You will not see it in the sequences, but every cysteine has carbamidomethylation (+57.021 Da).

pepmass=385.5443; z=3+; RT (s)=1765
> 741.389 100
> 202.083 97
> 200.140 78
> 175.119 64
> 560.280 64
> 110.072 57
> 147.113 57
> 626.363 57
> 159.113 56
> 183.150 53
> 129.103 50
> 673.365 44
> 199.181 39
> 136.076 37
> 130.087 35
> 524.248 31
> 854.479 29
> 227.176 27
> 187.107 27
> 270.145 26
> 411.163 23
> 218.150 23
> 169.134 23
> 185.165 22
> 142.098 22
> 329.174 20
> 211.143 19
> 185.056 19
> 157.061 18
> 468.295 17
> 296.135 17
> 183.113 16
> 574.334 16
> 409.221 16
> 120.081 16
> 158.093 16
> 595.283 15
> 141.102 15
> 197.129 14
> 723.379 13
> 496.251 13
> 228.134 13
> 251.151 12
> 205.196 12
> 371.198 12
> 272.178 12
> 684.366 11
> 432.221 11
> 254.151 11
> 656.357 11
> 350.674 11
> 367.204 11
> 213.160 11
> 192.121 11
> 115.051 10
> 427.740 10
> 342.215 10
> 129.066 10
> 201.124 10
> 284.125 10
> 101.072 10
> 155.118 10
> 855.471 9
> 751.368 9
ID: VSNIDGTHIAK
Confidence in the match: confident, 99%
Cleavages seen: 7 of 10
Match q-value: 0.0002
Protein: Glucose-6-phosphate isomerase (GPI, P06744)
Residues: 184-194
Taxon: Homo sapiens
Measured neutral mass: 1153.611 Da
Peptide ends: one end was not made by the enzyme
Stretches of unproven order: V1-S2, G6-T7, H8-I9
Peaks accounted for: {"y1": 147.113, "y2": 218.150, "y4": 468.295, "y6": 626.363, "y7": 741.389, "y7++": 371.198, "y8": 854.479, "y8++": 427.740, "b2": 187.107, "y1-H2O": 129.103, "y1-NH3": 130.087, "y2-H2O": 200.140, "y2-NH3": 201.124, "y7-H2O": 723.379, "b3-NH3": 284.125, "b10-NH3++": 496.251, "a2": 159.113, "int. GTH": 296.135, "int. GTHI": 409.221, "int. DGTH": 411.163, "imm. H": 110.072}

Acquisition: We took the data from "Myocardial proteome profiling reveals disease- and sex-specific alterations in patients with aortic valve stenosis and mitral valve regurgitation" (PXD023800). The sample originates from Homo sapiens. Experimental condition: run type: pooled QC; method: Q Exactive HF-X, label-free data-dependent acquisition, unfractionated. Protein cleavage by trypsin. Fragmented by HCD.